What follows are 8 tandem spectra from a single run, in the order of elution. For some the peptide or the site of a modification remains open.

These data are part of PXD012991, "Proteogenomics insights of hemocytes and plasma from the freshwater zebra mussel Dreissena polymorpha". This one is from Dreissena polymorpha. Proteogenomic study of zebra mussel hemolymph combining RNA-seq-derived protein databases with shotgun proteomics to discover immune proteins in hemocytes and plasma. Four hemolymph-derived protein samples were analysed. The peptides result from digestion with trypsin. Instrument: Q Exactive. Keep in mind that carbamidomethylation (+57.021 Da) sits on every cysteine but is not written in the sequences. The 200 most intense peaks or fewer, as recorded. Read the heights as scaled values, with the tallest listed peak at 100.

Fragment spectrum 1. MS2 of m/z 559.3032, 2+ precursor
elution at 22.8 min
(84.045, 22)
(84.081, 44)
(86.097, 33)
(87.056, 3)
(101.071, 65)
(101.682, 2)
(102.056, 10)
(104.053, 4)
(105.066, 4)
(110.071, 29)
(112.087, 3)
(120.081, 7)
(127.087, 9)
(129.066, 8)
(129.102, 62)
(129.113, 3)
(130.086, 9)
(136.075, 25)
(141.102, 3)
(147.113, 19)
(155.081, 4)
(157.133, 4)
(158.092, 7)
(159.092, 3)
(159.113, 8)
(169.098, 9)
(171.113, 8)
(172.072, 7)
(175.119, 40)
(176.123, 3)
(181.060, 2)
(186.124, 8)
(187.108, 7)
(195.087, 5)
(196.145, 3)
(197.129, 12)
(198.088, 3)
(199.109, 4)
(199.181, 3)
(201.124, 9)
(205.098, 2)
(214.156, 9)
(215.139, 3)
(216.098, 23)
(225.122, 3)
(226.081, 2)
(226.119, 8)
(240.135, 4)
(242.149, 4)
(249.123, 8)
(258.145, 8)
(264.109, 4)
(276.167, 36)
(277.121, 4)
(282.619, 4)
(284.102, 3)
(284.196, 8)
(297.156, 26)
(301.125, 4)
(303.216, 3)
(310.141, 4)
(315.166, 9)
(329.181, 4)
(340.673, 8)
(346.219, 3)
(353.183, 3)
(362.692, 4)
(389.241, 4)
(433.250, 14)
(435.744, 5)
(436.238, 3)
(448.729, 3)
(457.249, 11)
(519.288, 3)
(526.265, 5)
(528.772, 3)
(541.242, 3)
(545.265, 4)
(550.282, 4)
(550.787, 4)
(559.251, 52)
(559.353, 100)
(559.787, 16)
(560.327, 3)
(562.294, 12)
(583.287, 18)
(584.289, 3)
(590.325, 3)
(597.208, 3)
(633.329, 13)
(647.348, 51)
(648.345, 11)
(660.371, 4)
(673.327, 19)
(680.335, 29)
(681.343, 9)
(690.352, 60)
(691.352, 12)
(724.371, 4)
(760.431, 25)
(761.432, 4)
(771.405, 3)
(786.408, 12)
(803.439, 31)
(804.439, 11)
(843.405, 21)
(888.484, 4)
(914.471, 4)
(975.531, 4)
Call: VSQLGAESK[Carbamyl]R [0.90]
Annotated peaks:
175.119	y1+
346.219	y2+
433.250	y3+
562.294	y4+
633.329	y5+
690.352	y6+
803.439	y7+
187.108	b2+
315.166	b3+
158.092	y1-NH3+
545.265	y4-NH3+
673.327	y6-NH3+
786.408	y7-NH3+
914.471	y8-NH3+
457.249	y8-H2O++
169.098	b2-H2O+
297.156	b3-H2O+
159.113	a2+
242.149	internal LGA
329.181	internal SQL
84.045	E-H2O immonium
86.097	L/I immonium
101.071	Q immonium
102.056	E immonium
112.087	R-NH3 immonium
129.113	R immonium
176.123	y1+ 13C
691.352	y6+ 13C
804.439	y7+ 13C

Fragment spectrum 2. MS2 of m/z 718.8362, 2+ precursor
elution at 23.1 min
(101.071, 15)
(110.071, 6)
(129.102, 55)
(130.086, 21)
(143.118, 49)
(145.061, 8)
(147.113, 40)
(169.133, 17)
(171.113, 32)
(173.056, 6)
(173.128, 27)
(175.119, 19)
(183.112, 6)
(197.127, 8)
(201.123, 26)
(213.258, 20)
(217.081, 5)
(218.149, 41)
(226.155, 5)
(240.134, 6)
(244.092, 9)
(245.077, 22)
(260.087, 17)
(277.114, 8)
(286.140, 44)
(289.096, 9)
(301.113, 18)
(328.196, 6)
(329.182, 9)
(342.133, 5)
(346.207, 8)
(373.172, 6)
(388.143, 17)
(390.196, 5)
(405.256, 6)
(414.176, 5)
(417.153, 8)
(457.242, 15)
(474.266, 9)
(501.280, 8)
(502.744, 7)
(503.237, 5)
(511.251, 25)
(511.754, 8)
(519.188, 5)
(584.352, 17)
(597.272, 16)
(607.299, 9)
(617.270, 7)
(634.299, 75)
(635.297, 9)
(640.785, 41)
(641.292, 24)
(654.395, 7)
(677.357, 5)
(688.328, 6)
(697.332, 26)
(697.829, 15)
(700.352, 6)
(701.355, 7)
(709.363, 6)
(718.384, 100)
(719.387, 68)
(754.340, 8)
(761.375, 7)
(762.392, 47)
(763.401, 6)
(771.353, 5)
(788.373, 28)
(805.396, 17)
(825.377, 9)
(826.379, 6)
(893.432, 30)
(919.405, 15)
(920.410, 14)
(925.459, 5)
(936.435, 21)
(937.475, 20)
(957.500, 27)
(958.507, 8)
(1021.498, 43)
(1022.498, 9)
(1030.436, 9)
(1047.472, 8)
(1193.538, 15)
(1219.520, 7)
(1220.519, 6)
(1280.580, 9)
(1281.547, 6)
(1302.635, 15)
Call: none found

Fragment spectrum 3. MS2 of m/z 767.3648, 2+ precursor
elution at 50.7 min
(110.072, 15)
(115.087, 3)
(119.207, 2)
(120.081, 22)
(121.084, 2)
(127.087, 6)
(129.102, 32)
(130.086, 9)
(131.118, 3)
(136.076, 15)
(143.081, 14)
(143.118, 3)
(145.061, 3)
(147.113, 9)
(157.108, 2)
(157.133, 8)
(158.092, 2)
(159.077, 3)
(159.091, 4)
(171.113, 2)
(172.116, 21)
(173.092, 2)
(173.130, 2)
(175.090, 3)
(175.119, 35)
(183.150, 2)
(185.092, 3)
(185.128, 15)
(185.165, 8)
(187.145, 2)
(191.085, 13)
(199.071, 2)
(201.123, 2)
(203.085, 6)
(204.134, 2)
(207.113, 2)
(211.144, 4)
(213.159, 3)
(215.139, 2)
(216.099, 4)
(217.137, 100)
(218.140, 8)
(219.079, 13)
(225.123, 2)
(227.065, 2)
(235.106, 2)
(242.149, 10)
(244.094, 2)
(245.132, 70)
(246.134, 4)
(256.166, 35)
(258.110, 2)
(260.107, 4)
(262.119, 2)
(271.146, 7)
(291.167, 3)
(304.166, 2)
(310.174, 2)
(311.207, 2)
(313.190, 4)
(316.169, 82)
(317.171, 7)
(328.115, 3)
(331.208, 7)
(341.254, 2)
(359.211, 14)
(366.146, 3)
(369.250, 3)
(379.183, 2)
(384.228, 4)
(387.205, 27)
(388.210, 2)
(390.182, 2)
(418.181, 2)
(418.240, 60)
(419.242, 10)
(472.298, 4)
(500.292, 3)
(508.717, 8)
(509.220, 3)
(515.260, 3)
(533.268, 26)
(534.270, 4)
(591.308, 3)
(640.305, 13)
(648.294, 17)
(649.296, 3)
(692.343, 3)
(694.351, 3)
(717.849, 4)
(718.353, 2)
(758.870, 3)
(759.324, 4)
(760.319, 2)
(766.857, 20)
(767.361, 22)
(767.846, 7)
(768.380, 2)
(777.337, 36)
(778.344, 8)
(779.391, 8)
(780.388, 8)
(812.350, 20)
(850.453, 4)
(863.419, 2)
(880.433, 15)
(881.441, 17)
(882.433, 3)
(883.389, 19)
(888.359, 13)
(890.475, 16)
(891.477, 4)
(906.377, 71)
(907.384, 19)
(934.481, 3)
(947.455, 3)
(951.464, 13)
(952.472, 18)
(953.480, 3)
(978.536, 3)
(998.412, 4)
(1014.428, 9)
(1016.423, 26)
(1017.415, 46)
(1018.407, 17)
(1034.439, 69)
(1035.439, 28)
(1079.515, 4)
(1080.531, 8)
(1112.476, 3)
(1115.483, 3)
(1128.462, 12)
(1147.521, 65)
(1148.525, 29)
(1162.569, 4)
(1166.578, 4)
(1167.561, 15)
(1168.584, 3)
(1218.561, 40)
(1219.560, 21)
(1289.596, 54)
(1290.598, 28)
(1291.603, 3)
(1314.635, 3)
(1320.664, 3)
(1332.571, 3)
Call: SMFSQATSTSLSER with an M+2 precursor [0.35]; else SMFSQ[Deamidated]ATSTSLSER with an M+1 precursor [0.15]; else anything else [0.50]
Annotated peaks (best match):
175.119	y1+
304.166	y2+
591.308	y5+
692.343	y6+
779.391	y7+
880.433	y8+
951.464	y9+
1079.515	y10+
1166.578	y11+
219.079	b2+
366.146	b3+
157.108	y1-H2O+
158.092	y1-NH3+
863.419	y8-NH3+
191.085	a2+
120.081	F immonium
121.084	F immonium 13C
780.388	y7+ 13C
881.441	y8+ 13C
952.472	y9+ 13C
953.480	y9+ 13C2

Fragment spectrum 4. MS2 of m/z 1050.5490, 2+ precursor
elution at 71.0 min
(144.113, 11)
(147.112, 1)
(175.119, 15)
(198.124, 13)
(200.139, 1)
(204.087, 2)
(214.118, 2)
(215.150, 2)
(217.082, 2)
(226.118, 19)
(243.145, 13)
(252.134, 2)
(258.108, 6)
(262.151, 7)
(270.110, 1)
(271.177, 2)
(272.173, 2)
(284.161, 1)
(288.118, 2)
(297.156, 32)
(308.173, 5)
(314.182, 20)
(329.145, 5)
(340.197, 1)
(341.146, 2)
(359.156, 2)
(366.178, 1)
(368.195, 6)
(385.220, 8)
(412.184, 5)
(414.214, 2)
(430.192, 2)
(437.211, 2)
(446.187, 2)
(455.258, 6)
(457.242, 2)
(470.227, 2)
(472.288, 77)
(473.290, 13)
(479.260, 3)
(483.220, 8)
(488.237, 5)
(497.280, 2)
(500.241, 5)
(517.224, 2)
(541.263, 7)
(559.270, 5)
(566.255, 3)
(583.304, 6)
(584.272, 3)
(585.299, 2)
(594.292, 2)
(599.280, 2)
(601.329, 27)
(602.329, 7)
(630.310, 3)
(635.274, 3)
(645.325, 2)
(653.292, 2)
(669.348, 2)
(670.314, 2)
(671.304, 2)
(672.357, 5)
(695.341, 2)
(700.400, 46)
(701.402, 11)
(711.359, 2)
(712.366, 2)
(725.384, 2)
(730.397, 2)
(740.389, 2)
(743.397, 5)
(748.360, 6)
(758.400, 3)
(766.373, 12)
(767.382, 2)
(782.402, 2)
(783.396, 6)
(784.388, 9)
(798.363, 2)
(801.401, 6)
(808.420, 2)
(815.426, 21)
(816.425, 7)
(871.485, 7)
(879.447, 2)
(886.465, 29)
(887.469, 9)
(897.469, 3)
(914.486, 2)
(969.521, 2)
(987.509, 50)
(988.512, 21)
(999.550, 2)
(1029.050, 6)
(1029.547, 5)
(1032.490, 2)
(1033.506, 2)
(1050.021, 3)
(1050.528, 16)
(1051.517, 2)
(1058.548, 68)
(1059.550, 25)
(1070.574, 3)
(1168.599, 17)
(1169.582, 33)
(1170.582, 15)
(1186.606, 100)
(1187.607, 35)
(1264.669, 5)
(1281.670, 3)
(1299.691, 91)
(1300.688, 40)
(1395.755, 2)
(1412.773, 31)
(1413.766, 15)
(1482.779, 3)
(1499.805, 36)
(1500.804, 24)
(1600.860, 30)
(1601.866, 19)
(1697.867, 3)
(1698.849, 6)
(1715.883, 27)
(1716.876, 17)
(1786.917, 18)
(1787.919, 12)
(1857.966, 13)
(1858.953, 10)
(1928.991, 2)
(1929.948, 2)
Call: K[Carbamyl]AAADTSLIQATADVEPLSR [0.90]
Annotated peaks:
175.119	y1+
262.151	y2+
472.288	y4+
601.329	y5+
700.400	y6+
815.426	y7+
886.465	y8+
987.509	y9+
1058.548	y10+
1186.606	y11+
1299.691	y12+
1412.773	y13+
1499.805	y14+
1600.860	y15+
1715.883	y16+
1786.917	y17+
1857.966	y18+
1928.991	y19+
243.145	b2+
314.182	b3+
385.220	b4+
500.241	b5+
914.486	b9+
455.258	y4-NH3+
1168.599	y11-H2O+
1169.582	y11-NH3+
585.299	y11-NH3++
1281.670	y12-H2O+
1395.755	y13-NH3+
1482.779	y14-NH3+
1697.867	y16-H2O+
1698.849	y16-NH3+
226.118	b2-NH3+
297.156	b3-NH3+
368.195	b4-NH3+
483.220	b5-NH3+
584.272	b6-NH3+
670.314	b7-H2O+
671.304	b7-NH3+
783.396	b8-H2O+
784.388	b8-NH3+
897.469	b9-NH3+
144.113	a1+
215.150	a2+
214.118	internal AAA
217.082	internal DT
258.108	internal AAD
270.110	internal ADT-H2O
288.118	internal ADT
329.145	internal AAAD
359.156	internal AADT
473.290	y4+ 13C
602.329	y5+ 13C
701.402	y6+ 13C
816.425	y7+ 13C
887.469	y8+ 13C
988.512	y9+ 13C
1059.550	y10+ 13C
1170.582	y11-NH3+ 13C
1187.607	y11+ 13C
1300.688	y12+ 13C
1413.766	y13+ 13C
1500.804	y14+ 13C
1601.866	y15+ 13C
1716.876	y16+ 13C
1787.919	y17+ 13C

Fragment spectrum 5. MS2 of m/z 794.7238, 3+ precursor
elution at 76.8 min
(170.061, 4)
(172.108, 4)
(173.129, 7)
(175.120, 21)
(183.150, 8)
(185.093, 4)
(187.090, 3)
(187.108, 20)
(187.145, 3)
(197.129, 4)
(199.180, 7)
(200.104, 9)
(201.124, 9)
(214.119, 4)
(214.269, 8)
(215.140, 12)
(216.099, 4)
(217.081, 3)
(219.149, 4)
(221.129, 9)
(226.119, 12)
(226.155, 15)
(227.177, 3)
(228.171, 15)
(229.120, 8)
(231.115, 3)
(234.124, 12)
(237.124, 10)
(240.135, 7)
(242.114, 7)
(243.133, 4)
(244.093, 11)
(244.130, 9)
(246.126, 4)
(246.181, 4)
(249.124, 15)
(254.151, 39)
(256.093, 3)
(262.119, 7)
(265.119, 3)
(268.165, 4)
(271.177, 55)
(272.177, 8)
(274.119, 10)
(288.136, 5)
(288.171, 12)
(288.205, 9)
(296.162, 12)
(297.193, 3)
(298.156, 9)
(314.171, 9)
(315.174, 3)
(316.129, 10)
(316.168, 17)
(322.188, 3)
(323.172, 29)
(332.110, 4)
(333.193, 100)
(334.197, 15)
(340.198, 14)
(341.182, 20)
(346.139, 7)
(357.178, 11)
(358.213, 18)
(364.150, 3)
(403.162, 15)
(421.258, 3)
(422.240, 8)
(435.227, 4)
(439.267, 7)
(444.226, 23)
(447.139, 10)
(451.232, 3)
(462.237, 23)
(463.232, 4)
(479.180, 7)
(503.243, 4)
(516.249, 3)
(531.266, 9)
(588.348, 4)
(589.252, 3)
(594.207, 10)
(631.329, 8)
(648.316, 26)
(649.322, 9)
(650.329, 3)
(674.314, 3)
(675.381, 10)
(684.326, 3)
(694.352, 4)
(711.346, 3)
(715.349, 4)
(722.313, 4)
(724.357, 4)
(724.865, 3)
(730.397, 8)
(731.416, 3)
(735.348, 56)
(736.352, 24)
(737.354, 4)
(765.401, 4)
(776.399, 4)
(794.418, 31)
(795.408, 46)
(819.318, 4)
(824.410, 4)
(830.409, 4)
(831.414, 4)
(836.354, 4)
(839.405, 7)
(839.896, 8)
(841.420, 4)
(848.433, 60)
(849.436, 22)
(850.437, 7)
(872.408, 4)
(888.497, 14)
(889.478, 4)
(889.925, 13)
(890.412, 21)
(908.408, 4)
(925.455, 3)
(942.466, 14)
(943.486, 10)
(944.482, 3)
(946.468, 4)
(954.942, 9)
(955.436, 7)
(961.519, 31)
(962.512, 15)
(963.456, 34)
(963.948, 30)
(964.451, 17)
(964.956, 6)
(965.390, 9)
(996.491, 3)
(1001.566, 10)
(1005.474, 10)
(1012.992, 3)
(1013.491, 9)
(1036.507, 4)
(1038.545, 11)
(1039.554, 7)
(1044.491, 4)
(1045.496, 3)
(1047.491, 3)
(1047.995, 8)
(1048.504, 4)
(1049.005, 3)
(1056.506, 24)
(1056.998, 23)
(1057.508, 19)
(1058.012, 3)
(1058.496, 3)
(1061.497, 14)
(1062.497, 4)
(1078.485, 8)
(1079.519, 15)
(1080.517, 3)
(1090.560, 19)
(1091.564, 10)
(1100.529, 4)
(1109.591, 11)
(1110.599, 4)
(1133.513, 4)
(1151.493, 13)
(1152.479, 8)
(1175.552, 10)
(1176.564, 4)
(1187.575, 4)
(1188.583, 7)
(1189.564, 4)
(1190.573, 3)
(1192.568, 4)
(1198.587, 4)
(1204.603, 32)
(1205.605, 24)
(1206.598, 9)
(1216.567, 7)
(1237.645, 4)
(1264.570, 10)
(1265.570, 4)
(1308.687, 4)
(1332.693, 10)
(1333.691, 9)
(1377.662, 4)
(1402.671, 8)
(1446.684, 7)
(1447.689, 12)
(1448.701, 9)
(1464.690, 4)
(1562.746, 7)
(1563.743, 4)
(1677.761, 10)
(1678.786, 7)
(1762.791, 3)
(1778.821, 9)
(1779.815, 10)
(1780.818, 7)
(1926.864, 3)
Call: VK[Carbamyl]SVFTDDDKNEILSWEWK [0.90]
Annotated peaks:
333.193	y2+
462.237	y3+
648.316	y4+
735.348	y5+
848.433	y6+
961.519	y7+
1090.560	y8+
1204.603	y9+
1332.693	y10+
724.357	y11++
1562.746	y12+
1677.761	y13+
839.405	y13++
1778.821	y14+
889.925	y14++
963.456	y15++
1012.992	y16++
1056.506	y17++
271.177	b2+
358.213	b3+
824.410	b14++
316.168	y2-NH3+
444.226	y3-H2O+
830.409	y6-H2O+
1187.575	y9-NH3+
954.942	y15-NH3++
1047.491	y17-H2O++
1047.995	y17-NH3++
254.151	b2-NH3+
340.198	b3-H2O+
341.182	b3-NH3+
439.267	b4-H2O+
173.129	internal LS-CO
187.108	internal SV
199.180	internal IL-CO
201.124	internal LS
215.140	internal EI-CO
216.099	internal NE-CO
217.081	internal TD
221.129	internal FT-CO
227.177	internal IL
231.115	internal FT-H2O
243.133	internal EI
244.093	internal NE
244.130	internal DK
246.126	internal SW-CO
249.124	internal FT
274.119	internal SW
288.136	internal WE-CO
316.129	internal WE
332.110	internal TDD
346.139	internal FTD-H2O
357.178	internal NEI
364.150	internal FTD
403.162	internal SWE
435.227	internal SVFT
447.139	internal TDDD
479.180	internal FTDD
516.249	internal LSWE
334.197	y2+ 13C
649.322	y4+ 13C
650.329	y4+ 13C2
724.865	y11++ 13C
736.352	y5+ 13C
737.354	y5+ 13C2
831.414	y6-H2O+ 13C
849.436	y6+ 13C
850.437	y6+ 13C2
955.436	y15-NH3++ 13C
1048.504	y17-NH3++ 13C
1049.005	y17-NH3++ 13C2
1056.998	y17++ 13C
1057.508	y17++ 13C2
1058.012	y17++ 13C3
1091.564	y8+ 13C
1205.605	y9+ 13C
1206.598	y9+ 13C2
1333.691	y10+ 13C
1563.743	y12+ 13C
1779.815	y14+ 13C
1780.818	y14+ 13C2

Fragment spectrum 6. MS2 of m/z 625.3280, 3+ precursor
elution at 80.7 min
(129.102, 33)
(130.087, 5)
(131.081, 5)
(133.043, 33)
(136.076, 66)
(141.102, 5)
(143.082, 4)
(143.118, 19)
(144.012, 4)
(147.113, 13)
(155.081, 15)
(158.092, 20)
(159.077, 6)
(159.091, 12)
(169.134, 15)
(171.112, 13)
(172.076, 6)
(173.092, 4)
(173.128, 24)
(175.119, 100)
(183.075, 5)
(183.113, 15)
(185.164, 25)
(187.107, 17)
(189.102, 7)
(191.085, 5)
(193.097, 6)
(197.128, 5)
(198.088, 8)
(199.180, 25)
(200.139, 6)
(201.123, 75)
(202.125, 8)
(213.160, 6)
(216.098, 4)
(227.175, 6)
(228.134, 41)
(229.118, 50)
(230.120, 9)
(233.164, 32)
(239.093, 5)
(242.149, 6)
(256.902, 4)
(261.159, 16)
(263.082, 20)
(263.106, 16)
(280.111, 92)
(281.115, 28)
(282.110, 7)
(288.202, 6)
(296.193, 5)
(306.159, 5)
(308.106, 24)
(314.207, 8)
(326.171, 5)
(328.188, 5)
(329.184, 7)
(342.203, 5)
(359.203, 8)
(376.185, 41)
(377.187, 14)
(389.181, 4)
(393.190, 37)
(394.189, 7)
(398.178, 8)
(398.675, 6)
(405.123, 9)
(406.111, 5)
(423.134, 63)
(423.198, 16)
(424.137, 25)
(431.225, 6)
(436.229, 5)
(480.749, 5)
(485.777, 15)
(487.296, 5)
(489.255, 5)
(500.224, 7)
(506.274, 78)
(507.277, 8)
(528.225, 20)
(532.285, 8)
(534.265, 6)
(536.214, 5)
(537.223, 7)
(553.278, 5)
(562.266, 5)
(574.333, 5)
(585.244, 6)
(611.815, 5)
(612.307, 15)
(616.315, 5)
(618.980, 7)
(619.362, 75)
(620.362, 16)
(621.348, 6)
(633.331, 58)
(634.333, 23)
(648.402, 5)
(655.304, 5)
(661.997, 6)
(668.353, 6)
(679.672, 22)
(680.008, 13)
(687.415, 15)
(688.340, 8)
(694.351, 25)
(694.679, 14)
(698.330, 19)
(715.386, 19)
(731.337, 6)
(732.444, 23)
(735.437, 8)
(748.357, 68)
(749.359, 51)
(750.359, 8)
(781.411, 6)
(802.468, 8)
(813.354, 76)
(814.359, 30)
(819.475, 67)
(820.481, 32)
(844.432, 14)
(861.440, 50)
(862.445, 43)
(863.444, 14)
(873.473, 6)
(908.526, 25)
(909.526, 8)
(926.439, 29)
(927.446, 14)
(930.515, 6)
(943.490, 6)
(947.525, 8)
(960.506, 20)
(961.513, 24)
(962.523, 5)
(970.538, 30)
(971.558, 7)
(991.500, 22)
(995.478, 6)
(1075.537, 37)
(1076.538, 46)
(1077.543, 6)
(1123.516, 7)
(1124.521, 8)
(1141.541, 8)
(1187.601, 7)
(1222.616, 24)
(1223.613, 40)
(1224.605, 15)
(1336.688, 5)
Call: TGTMHGIDIQSLLLSMR with an M+1 precursor [0.99]
Annotated peaks:
175.119	y1+
306.159	y2+
393.190	y3+
506.274	y4+
619.362	y5+
732.444	y6+
819.475	y7+
947.525	y8+
159.077	b2+
528.225	b5+
585.244	b6+
698.330	b7+
813.354	b8+
926.439	b9+
1141.541	b11+
158.092	y1-NH3+
489.255	y4-NH3+
930.515	y8-NH3+
398.178	b8-H2O++
1123.516	b11-H2O+
562.266	b11-H2O++
131.081	a2+
500.224	a5+
314.207	internal SLL
329.184	internal IQS
342.203	internal IDI
423.198	internal HGID
507.277	y4+ 13C
620.362	y5+ 13C
814.359	b8+ 13C
820.481	y7+ 13C
927.446	b9+ 13C
1124.521	b11-H2O+ 13C

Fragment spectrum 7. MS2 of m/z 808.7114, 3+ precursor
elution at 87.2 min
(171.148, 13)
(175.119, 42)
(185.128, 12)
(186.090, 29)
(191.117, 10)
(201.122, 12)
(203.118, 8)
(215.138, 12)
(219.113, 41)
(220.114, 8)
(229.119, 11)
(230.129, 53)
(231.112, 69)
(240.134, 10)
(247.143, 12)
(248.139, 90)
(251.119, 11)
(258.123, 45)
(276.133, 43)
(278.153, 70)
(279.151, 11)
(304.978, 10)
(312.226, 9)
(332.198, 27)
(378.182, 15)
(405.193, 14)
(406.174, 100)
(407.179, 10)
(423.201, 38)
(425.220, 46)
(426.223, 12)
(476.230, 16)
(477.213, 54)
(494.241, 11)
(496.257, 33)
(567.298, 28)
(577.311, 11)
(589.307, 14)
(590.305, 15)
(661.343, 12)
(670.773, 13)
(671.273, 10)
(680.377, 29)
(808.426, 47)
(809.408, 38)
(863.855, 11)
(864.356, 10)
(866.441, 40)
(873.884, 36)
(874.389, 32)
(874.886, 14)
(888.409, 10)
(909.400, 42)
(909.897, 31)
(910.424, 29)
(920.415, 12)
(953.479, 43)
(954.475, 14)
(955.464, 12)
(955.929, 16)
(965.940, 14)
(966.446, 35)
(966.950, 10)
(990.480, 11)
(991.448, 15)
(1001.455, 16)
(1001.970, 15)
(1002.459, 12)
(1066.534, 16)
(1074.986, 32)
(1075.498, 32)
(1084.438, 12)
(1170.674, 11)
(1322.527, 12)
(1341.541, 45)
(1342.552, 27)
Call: QFFALAGNADEGDLSGELAAFMK plus a sodium ion in place of a proton (+21.982 Da), site not determined [0.90]
Annotated peaks:
278.153	y2+
425.220	y3+
496.257	y4+
567.298	y5+
680.377	y6+
866.441	y8+
953.479	y9+
873.884	y17++
909.400	y18++
965.940	y19++
1001.455	y20++
1074.986	y21++
276.133	b2+
423.201	b3+
494.241	b4+
258.123	b2-H2O+
405.193	b3-H2O+
406.174	b3-NH3+
476.230	b4-H2O+
477.213	b4-NH3+
589.307	b5-H2O+
1341.541	b13-NH3+
248.139	a2+
185.128	internal AL
191.117	internal FA-CO
201.122	internal LS
219.113	internal FA
229.119	internal DL
332.198	internal FAL
220.114	internal FA 13C
407.179	b3-NH3+ 13C
426.223	y3+ 13C
874.389	y17++ 13C
874.886	y17++ 13C2
909.897	y18++ 13C
954.475	y9+ 13C
1342.552	b13-NH3+ 13C

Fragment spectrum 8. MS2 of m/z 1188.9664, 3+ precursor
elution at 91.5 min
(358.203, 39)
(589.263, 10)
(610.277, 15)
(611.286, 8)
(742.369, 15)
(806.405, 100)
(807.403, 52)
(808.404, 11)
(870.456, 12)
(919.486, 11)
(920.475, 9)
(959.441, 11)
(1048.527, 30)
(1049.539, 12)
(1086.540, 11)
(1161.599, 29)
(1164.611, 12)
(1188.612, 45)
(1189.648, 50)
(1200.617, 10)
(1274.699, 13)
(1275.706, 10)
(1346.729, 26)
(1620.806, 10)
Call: DLRDELKSEISGNFLNLCLALLEIPVNYDAK with an M+2 precursor [0.80]; else DLRDELKSEISGNFLN[Deamidated]LCLALLEIPVNYDAK with an M+1 precursor [0.05]; else DLRDELKSEISGN[Deamidated]FLNLCLALLEIPVNYDAK with an M+1 precursor [0.05]
Annotated peaks (best match):
610.277	y5+
806.405	y7+
919.486	y8+
1048.527	y9+
1161.599	y10+
1274.699	y11+
742.369	b6+
870.456	b7+
1086.540	b9+
589.263	internal PVNYD
611.286	y5+ 13C
807.403	y7+ 13C
808.404	y7+ 13C2
1049.539	y9+ 13C
1275.706	y11+ 13C